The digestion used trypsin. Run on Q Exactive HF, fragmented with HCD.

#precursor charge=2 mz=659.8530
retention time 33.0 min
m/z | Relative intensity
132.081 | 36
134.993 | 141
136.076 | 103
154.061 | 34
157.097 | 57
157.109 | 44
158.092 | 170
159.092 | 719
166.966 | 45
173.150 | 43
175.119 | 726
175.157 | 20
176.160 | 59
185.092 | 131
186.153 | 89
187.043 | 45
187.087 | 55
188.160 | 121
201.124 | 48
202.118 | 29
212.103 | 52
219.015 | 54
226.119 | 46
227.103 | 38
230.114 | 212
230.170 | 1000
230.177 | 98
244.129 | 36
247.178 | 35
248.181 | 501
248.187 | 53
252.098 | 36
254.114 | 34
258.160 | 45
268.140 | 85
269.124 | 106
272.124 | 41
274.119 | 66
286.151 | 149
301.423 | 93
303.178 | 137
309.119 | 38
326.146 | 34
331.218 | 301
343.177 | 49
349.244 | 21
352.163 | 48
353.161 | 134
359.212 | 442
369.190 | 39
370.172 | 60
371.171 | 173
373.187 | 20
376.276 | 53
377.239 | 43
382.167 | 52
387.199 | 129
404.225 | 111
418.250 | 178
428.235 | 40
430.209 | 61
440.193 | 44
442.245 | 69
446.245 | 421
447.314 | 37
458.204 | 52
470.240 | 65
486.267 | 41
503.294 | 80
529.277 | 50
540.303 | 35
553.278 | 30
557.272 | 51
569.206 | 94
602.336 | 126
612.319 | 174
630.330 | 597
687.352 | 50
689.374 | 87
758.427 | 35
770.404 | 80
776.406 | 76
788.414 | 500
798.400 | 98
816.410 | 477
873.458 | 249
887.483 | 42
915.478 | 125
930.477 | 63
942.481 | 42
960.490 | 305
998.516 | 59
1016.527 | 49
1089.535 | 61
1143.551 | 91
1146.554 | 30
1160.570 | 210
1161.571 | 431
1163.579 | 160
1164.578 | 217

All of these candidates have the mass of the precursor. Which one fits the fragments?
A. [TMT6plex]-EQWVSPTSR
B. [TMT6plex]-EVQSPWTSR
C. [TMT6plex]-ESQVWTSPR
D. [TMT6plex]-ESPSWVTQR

Final answer: D, [TMT6plex]-ESPSWVTQR.

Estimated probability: 99%
Peak identities: 157.097: SP-CO internal; 157.109: y1-H2O; 158.092: y1-NH3; 159.092: imm(W); 175.119: y1; 185.092: SP internal; 201.124: VT internal; 202.118: TQ-CO internal; 212.103: TQ-H2O internal; 230.114: TQ internal; 230.170: tag ion; 254.114: SPS-H2O internal; 272.124: SPS internal; 274.119: SW internal; 286.151: y2-NH3; 303.178: y2; 331.218: a1; 353.161: PSW-H2O internal; 359.212: b1; 371.171: PSW internal; 373.187: SWV internal; 387.199: y3-NH3; 404.225: y3; 418.250: a2; 428.235: b2-H2O; 446.245: b2; 458.204: SPSW internal; 470.240: PSWV internal; 486.267: y4-NH3; 503.294: y4; 602.336: a4; 612.319: b4-H2O; 630.330: b4; 689.374: y5; 776.406: y6; 788.414: a5; 798.400: b5-H2O; 816.410: b5; 873.458: y7; 887.483: a6; 915.478: b6; 942.481: y8-H2O; 960.490: y8; 998.516: b7-H2O; 1016.527: b7